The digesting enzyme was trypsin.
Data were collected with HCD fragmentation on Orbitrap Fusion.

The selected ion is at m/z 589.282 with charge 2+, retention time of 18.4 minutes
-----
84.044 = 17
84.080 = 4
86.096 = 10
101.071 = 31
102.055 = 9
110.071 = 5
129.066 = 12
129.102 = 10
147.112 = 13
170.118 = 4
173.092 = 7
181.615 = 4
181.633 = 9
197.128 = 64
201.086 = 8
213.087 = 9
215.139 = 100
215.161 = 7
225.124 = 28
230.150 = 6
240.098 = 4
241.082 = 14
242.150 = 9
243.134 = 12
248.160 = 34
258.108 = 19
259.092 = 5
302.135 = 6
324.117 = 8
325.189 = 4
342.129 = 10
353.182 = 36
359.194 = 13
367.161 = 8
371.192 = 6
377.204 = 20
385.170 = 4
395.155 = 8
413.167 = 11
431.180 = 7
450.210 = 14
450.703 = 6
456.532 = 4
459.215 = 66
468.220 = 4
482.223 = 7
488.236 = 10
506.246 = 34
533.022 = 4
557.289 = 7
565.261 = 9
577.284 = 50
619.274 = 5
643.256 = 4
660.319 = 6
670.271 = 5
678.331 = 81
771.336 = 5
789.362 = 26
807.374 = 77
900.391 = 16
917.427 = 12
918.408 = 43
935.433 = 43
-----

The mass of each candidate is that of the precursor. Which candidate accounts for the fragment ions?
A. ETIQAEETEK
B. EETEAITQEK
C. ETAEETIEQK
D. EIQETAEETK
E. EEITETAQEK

D = EIQETAEETK. b and y ions that find a matching peak: 3 for A, 2 for B, 3 for C, 11 for D and 2 for E.

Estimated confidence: 99%
Identified fragments: 84.044 imm(E-H2O); 84.080 imm(K-NH3); 86.096 imm(L/I); 101.071 imm(Q); 102.055 a1; 129.102 y1-H2O; 147.112 y1; 173.092 int. TA; 201.086 int. AE; 215.139 a2; 225.124 b2-H2O; 230.150 y2-H2O; 240.098 int. QE-H2O; 241.082 int. EE-H2O; 242.150 int. IQ; 243.134 b2; 248.160 y2; 258.108 int. QE; 259.092 int. EE; 302.135 int. ETA; 353.182 b3-H2O; 359.194 y3-H2O; 371.192 b3; 377.204 y3; 431.180 int. ETAE; 459.215 y8-H2O^2; 468.220 y8^2; 482.223 b4-H2O; 488.236 y4-H2O; 506.246 y4; 577.284 y5; 660.319 y6-H2O; 678.331 y6; 789.362 y7-H2O; 807.374 y7; 917.427 y8-H2O; 918.408 y8-NH3; 935.433 y8